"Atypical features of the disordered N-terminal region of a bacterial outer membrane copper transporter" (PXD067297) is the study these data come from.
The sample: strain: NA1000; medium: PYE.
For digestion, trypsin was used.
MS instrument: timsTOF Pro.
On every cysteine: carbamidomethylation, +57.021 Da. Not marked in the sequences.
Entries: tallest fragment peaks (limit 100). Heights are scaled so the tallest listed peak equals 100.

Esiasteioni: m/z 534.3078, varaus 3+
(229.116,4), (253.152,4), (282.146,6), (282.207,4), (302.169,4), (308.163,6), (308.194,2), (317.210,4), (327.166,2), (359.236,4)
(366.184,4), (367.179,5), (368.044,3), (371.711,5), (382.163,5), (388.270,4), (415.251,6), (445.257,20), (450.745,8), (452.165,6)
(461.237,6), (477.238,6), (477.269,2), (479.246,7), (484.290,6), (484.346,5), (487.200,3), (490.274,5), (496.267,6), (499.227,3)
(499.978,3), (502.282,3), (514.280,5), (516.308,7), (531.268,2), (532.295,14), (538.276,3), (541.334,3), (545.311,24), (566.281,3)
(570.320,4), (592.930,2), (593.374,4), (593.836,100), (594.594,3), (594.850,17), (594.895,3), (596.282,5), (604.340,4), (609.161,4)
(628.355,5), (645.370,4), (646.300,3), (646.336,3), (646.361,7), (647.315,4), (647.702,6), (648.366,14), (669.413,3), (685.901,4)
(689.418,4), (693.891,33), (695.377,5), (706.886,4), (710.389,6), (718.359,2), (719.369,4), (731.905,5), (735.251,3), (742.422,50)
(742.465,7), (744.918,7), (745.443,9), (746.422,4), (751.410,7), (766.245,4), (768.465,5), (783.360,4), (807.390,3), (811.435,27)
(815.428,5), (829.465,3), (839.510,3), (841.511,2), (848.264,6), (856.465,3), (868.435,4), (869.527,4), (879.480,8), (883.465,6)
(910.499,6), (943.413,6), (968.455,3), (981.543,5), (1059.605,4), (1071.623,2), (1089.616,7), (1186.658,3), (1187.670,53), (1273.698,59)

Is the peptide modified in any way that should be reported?
The answer is no.

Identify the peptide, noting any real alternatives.
LTLSPPLHPSQAALR
Reliability: 0.99

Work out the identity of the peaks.
282.146 [SPP internal]; 302.169 [TLS internal]; 308.194 [PPL internal]; 359.236 [y3]; 371.711 [y7²⁺]; 415.251 [b4]; 445.257 [PPLH internal]; 545.311 [y10²⁺]; 593.836 [y11²⁺]; 628.355 [y12-H2O²⁺]; 645.370 [y6]; 648.366 [b13-H2O²⁺]; 693.891 [y13²⁺]; 742.422 [y7]; 879.480 [y8]; 1071.623 [y10-H2O]; 1089.616 [y10]; 1186.658 [y11]; 1273.698 [y12]

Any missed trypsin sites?
Zero missed sites.

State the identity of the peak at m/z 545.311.
The identity of the m/z 545.311 peak is y10²⁺: the last 10 residues (PLHPSQAALR), charge 2+.